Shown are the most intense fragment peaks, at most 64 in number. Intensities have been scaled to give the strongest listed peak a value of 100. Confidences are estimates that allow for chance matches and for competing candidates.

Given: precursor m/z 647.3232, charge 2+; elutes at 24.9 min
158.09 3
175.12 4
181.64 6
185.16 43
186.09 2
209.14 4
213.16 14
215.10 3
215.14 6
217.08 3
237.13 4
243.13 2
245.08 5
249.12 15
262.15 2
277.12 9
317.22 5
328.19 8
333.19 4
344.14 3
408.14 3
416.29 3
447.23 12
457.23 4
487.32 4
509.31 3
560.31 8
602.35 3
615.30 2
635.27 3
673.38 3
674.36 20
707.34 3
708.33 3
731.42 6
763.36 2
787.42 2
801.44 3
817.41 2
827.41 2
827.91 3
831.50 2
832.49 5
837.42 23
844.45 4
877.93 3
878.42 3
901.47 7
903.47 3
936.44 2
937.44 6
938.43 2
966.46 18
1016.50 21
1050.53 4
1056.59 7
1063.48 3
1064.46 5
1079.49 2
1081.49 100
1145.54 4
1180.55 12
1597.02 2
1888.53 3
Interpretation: IVDEYNINASR, confident, 99%
Chemical formula: C55H88N16O20
Error: -3.3 ppm
Intensity explained: 63%
Cleavages seen: 10 of 10
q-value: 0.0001
From protein: Origin recognition complex subunit 6 (ORC6, P38826)
Location: 302-312
Taxon: Saccharomyces cerevisiae
Neutral mass: 1292.632 Da
Order not shown by the fragments: none
Peak annotations:
158.09 3 y1-NH3+
175.12 4 y1+
181.64 6 unassigned
185.16 43 a2+
186.09 2 int NA
209.14 4 unassigned
213.16 14 b2+
215.10 3 int VD
215.14 6 unassigned
217.08 3 int DE-CO
237.13 4 unassigned
243.13 2 unassigned
245.08 5 int DE
249.12 15 unassigned
262.15 2 y2+
277.12 9 unassigned
317.22 5 unassigned
328.19 8 b3+
333.19 4 y3+
344.14 3 int VDE
408.14 3 int DEY
416.29 3 unassigned
447.23 12 y4+
457.23 4 b4+
487.32 4 unassigned
509.31 3 unassigned
560.31 8 y5+
602.35 3 unassigned
615.30 2 unassigned
635.27 3 unassigned
673.38 3 unassigned
674.36 20 y6+
707.34 3 unassigned
708.33 3 unassigned
731.42 6 unassigned
763.36 2 unassigned
787.42 2 unassigned
801.44 3 unassigned
817.41 2 unassigned
827.41 2 unassigned
827.91 3 unassigned
831.50 2 unassigned
832.49 5 unassigned
837.42 23 y7+
844.45 4 unassigned
877.93 3 unassigned
878.42 3 unassigned
901.47 7 unassigned
903.47 3 unassigned
936.44 2 unassigned
937.44 6 unassigned
938.43 2 unassigned
966.46 18 y8+
1016.50 21 unassigned
1050.53 4 unassigned
1056.59 7 unassigned
1063.48 3 y9-H2O+
1064.46 5 y9-NH3+
1079.49 2 unassigned
1081.49 100 y9+
1145.54 4 unassigned
1180.55 12 y10+
1597.02 2 unassigned
1888.53 3 unassigned

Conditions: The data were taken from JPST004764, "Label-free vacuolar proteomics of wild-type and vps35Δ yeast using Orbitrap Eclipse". The sample under study is from Saccharomyces cerevisiae. Conditions of this sample: strain: BY4741; material: isolated vacuoles; genotype: vps35 deletion; time: stationary phase. Proteins were digested with trypsin. Fragmentation: HCD; instrument: Orbitrap Eclipse.